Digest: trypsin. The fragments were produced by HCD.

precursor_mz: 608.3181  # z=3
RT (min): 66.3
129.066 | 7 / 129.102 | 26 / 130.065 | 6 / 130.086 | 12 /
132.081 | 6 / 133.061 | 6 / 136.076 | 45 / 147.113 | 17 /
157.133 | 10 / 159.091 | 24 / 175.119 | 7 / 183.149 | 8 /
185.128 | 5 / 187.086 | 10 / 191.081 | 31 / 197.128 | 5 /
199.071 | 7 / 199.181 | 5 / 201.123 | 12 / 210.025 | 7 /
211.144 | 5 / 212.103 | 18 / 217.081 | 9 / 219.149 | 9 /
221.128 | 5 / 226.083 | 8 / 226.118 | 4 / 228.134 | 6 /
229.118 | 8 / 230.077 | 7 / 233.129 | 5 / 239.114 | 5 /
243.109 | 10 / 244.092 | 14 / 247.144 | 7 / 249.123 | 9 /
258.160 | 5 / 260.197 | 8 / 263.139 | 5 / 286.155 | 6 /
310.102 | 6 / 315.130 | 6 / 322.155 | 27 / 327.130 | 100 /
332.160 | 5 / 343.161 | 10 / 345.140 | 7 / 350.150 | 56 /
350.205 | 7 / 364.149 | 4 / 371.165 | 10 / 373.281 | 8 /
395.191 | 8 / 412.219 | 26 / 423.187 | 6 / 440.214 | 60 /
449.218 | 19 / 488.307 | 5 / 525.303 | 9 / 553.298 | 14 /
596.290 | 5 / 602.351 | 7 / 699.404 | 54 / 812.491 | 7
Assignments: 147.113 [y1], 260.197 [y2], 373.281 [y3], 488.307 [y4], 602.351 [y5], 699.404 [y6], 350.205 [y6++], 812.491 [y7], 350.150 [b2], 449.218 [b3], 596.290 [b4], 129.102 [y1-H2O], 130.086 [y1-NH3], 322.155 [a2], 315.130 [internal DQA], 327.130 [internal PND], 343.161 [internal NDL], 345.140 [internal TDQ], 364.149 [internal FTD], 440.214 [internal LPND], 553.298 [internal PNDLI], 136.076 [imm. Y], 159.091 [imm. W]
Match: YWVFTDQALPNDLIK
Chance of being right: 0.99
Monoisotopic mass: 1821.9301 Da; Order taken from the database: Y1-W2, T5-A8